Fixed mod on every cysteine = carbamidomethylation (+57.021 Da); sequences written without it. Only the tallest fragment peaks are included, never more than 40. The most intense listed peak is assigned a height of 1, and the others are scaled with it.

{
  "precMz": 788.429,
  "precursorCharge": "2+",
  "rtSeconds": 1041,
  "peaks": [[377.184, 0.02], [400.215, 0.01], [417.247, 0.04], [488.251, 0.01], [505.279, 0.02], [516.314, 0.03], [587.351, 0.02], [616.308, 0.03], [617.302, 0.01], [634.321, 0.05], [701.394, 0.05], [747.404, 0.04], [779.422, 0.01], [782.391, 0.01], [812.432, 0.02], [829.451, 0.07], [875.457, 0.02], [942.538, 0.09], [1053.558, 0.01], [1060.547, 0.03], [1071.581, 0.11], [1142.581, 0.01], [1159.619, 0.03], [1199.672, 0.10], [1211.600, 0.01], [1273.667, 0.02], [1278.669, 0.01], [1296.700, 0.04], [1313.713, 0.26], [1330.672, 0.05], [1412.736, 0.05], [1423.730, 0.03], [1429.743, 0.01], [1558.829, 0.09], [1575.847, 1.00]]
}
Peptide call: YVNKEIQNAVNGVK, probability 99%
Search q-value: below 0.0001 | Source protein: Clusterin (CLU, P10909) | Protein's organism: Homo sapiens | Precursor neutral mass: 1574.843 Da | Order taken from the database: Y1-V2
Ions assigned: 1575.847 is precursor, 1313.713 is y12, 1071.581 is y10, 1199.672 is y11, 942.538 is y9, 829.451 is y8, 634.321 is b5, 1330.672 is b12, 1412.736 is b13-NH3, 701.394 is y7, 747.404 is b6, 417.247 is y4, 1296.700 is y12-NH3, 616.308 is b5-H2O, 516.314 is y5, 1060.547 is b9, 1159.619 is b10, 1273.667 is b11, 505.279 is b4, 587.351 is y6, 377.184 is b3, 812.432 is y8-NH3, 875.457 is b7, 400.215 is y4-NH3, 617.302 is b5-NH3, 779.422 is precursor-H2O++, 1429.743 is b13, 1053.558 is y10-H2O, 488.251 is b4-NH3, 1142.581 is b10-NH3

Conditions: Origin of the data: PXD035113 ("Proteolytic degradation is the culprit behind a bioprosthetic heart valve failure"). organism=Homo sapiens. Leaflet tissue homogenised in T-PER with protease inhibitors, acetone precipitation, urea, DTT/iodoacetamide, trypsin digestion, C18 ZipTip desalting; nanoUHPLC C18 (Bruker Fifteen column), timsTOF Pro DDA-PASEF, positive mode. Enzyme: trypsin.